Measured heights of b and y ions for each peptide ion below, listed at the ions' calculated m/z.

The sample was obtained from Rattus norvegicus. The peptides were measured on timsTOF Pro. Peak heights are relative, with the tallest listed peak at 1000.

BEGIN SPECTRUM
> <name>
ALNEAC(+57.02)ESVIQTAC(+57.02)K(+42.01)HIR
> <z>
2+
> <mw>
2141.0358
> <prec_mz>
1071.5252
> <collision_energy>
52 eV
#m/z (Th)	height	Ion
288.203	914	y2
299.171	839	b3
425.262	473	y3
428.214	1000	b4
499.251	527	b5
595.367	817	y4
659.282	591	b6
755.398	559	y5
788.324	280	b7
826.435	516	y6
875.356	462	b8
927.483	914	y7
974.425	602	b9
1055.542	764	y8
1087.509	462	b10
1168.625	409	y9
1215.567	108	b11
1267.694	591	y10
1316.615	516	b12
1354.726	430	y11
1483.769	398	y12
1643.799	774	y13
END SPECTRUM

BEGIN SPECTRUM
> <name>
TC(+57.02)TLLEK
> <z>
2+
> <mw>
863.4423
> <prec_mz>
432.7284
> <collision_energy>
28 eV
#m/z (Th)	height	Ion
262.086	397	b2
276.155	466	y2
363.133	1000	b3
389.239	918	y3
476.217	301	b4
502.324	418	y4
589.301	343	b5
603.371	630	y5
763.402	678	y6
END SPECTRUM

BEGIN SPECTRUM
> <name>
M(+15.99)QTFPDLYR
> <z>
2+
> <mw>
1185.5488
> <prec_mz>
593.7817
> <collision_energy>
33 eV
#m/z (Th)	height	Ion
377.149	479	b3
451.266	1000	y3
524.217	102	b4
566.293	653	y4
663.346	979	y5
810.414	500	y6
911.462	418	y7
1039.521	684	y8
END SPECTRUM

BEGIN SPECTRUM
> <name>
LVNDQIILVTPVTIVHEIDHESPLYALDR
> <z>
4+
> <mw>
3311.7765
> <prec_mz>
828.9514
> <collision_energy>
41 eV
#m/z (Th)	height	Ion
403.230	485	y3
442.230	525	b4
570.288	333	b5
637.330	707	y5
683.372	950	b6
796.456	131	b7
847.467	596	y7
909.540	394	b8
934.499	263	y8
1063.542	202	y9
1102.571	505	y19++
1153.095	576	y20++
1202.629	1000	y21++
1315.713	565	y23++
END SPECTRUM

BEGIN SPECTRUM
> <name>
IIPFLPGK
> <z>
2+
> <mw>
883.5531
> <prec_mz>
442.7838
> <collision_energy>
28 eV
#m/z (Th)	height	Ion
204.134	290	y2
301.187	517	y3
414.271	659	y4
471.297	330	b4
561.340	438	y5
658.392	1000	y6
END SPECTRUM

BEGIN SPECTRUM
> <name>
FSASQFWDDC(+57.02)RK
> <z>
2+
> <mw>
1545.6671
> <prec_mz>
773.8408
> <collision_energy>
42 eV
#m/z (Th)	height	Ion
147.113	112	y1
463.245	363	y3
578.271	700	y4
668.304	587	b6
693.298	763	y5
854.383	112	b7
879.378	663	y6
1026.446	1000	y7
1084.437	112	b9
1154.505	700	y8
1241.537	575	y9
END SPECTRUM

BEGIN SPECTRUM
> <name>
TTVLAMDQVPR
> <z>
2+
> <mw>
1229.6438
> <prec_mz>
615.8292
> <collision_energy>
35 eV
#m/z (Th)	height	Ion
203.103	11	b2
272.172	126	y2
302.171	185	b3
371.240	63	y3
415.255	126	b4
486.292	140	b5
499.299	154	y4
614.326	318	y5
617.333	85	b6
732.360	29	b7
745.366	794	y6
816.403	1000	y7
860.418	39	b8
929.487	635	y8
959.487	22	b9
1028.556	168	y9
1129.603	26	y10
END SPECTRUM

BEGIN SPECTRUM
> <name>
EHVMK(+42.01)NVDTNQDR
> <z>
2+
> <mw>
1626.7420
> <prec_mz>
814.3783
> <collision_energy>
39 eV
#m/z (Th)	height	Ion
267.109	879	b2
290.146	362	y2
366.177	660	b3
497.218	468	b4
532.247	376	y4
633.295	354	y5
667.323	362	b5
748.322	1000	y6
781.366	376	b6
847.390	227	y7
880.435	652	b7
961.433	177	y8
995.461	142	b8
1131.539	277	y9
1262.579	440	y10
1361.648	674	y11
END SPECTRUM

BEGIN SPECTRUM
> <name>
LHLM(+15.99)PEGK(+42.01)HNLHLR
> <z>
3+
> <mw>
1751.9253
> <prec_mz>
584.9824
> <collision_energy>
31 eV
#m/z (Th)	height	Ion
251.150	440	b2
288.203	152	y2
364.234	313	b3
369.186	163	b6++
395.228	351	y6++
425.262	203	y3
480.280	189	y7++
508.791	142	y8++
511.270	104	b4
538.346	140	y4
551.279	255	b9++
573.312	135	y9++
608.301	168	b10++
608.323	56	b5
621.839	1000	y10++
652.389	302	y5
664.843	227	b11++
695.356	328	y11++
733.372	148	b12++
737.365	35	b6
751.898	456	y12++
789.448	278	y6
789.914	96	b13++
794.387	127	b7
820.428	183	y13++
959.553	122	y7
964.492	81	b8
1016.575	79	y8
1101.551	66	b9
1145.617	120	y9
1215.594	94	b10
1242.670	82	y10
1328.678	38	b11
END SPECTRUM

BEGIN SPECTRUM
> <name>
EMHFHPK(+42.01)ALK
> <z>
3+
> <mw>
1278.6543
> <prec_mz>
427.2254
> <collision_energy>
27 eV
#m/z (Th)	height	Ion
260.197	395	y2
299.700	665	y5++
331.234	246	y3
341.642	516	b5++
368.229	367	y6++
398.149	335	b3
441.763	488	y7++
475.221	442	b7++
501.340	479	y4
510.293	661	y8++
510.740	274	b8++
545.218	302	b4
567.282	246	b9++
575.813	507	y9++
598.392	1000	y5
682.277	284	b5
735.451	330	y6
779.329	195	b6
882.520	181	y7
1019.578	251	y8
1020.472	88	b8
END SPECTRUM

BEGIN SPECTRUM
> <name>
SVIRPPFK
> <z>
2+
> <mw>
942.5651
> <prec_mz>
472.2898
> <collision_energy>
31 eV
#m/z (Th)	height	Ion
294.181	331	y2
456.293	408	b4
488.287	231	y4
553.346	331	b5
644.388	285	y5
650.398	1000	b6
757.472	181	y6
797.467	231	b7
END SPECTRUM

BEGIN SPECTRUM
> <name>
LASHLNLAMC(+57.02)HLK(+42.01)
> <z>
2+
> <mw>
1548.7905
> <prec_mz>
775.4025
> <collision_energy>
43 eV
#m/z (Th)	height	Ion
302.207	425	y2
409.219	1000	b4
439.266	475	y3
522.303	308	b5
599.297	392	y4
636.346	783	b6
730.337	583	y5
749.430	517	b7
801.375	475	y6
820.468	383	b8
914.459	583	y7
951.508	367	b9
1028.502	450	y8
1141.586	367	y9
END SPECTRUM